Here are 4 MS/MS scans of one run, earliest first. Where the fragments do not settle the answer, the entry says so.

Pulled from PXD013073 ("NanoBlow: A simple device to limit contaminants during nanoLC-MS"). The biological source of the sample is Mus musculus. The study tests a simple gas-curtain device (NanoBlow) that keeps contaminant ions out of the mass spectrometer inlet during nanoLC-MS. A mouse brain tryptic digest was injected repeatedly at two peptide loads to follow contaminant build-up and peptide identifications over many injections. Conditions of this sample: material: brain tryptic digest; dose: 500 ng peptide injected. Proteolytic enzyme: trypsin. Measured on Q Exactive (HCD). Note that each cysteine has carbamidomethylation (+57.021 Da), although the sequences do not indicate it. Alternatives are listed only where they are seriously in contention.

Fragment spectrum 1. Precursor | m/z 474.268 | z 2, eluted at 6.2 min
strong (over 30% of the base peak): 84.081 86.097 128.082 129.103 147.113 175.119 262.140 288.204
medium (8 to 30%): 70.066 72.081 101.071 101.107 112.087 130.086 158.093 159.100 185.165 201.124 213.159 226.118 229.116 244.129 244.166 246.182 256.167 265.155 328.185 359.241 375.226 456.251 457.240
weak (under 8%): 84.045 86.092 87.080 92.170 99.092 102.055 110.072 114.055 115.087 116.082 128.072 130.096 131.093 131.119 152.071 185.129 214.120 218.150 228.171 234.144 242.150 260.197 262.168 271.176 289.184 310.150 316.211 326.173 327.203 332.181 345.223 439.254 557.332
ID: unassigned
Observed mass: 946.521 Da

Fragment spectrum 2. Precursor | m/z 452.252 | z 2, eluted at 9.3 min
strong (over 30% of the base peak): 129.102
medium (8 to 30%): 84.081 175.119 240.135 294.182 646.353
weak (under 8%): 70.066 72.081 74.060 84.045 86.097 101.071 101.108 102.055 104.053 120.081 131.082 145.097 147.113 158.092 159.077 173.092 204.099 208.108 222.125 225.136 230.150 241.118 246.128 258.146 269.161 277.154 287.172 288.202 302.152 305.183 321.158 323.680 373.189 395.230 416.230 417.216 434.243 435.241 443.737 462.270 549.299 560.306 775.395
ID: KEPSTVSR
Match confidence: 99%
Not ruled out: none
Bond coverage: 5 of 7
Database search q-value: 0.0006
Observed mass: 902.489 Da
Interpreted peaks: immonium P at 70.07, immonium V at 72.08, immonium T at 74.06, immonium E-H2O at 84.05, immonium K-NH3 at 84.08, a1+ at 101.11, immonium E at 102.06, y1-NH3+ at 158.09, y1+ at 175.12, a2+ at 230.15, b2-H2O+ at 240.14, b2-NH3+ at 241.12, b2+ at 258.15, y6++ at 323.68, prec-NH3++ at 443.74, y4+ at 462.27, y5+ at 549.30, y6+ at 646.35, y7+ at 775.40

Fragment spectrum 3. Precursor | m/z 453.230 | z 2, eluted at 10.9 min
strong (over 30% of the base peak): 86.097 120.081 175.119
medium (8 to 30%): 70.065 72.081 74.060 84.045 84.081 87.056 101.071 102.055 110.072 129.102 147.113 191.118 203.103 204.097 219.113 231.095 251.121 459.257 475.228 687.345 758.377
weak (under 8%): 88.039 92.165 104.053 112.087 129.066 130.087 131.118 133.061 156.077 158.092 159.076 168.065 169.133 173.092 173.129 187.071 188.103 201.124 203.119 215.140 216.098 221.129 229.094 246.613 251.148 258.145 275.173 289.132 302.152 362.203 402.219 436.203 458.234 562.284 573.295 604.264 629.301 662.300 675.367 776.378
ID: FANNPSQK
Match confidence: 99%
Not ruled out: none
Bond coverage: 7 of 7
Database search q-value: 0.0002
Observed mass: 904.445 Da
Interpreted peaks: immonium P at 70.07, immonium Q-NH3 at 84.05, immonium K-NH3 at 84.08, immonium N at 87.06, immonium Q at 101.07, immonium F at 120.08, y1-H2O+ at 129.10, y1-NH3+ at 130.09, y1+ at 147.11, a2+ at 191.12, b2+ at 219.11, y4-H2O++ at 221.13, y2-NH3+ at 258.15, y2+ at 275.17, y3+ at 362.20, y4+ at 459.26, y5+ at 573.30, y6+ at 687.35, y7+ at 758.38

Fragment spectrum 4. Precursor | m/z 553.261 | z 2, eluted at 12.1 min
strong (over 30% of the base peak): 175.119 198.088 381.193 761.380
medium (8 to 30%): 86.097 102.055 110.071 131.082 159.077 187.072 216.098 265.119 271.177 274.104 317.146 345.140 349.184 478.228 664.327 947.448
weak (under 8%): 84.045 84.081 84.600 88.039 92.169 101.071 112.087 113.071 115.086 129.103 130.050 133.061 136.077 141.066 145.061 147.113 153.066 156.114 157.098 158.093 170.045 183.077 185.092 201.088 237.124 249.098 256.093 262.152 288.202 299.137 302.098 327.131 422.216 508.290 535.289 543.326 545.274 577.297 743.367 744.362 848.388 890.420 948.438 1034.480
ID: ASGEPSVESSR
Match confidence: 99%
Not ruled out: none
Bond coverage: 10 of 10
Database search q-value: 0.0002
Observed mass: 1104.507 Da
Interpreted peaks: immonium E-H2O at 84.05, immonium E at 102.06, immonium R-NH3 at 112.09, a2+ at 131.08, b2-H2O+ at 141.07, int SG at 145.06, int PS-CO at 157.10, y1-NH3+ at 158.09, b2+ at 159.08, y1+ at 175.12, int PS at 185.09, int GE at 187.07, b3-H2O+ at 198.09, b3+ at 216.10, int SGE-H2O at 256.09, y2+ at 262.15, int SGE at 274.10, a4+ at 317.15, b4-H2O+ at 327.13, b4+ at 345.14, y3+ at 349.18, y7++ at 381.19, y4+ at 478.23, y5+ at 577.30, y6+ at 664.33, y7-H2O+ at 743.37, y7-NH3+ at 744.36, y7+ at 761.38, y8+ at 890.42, y9+ at 947.45, y10+ at 1034.48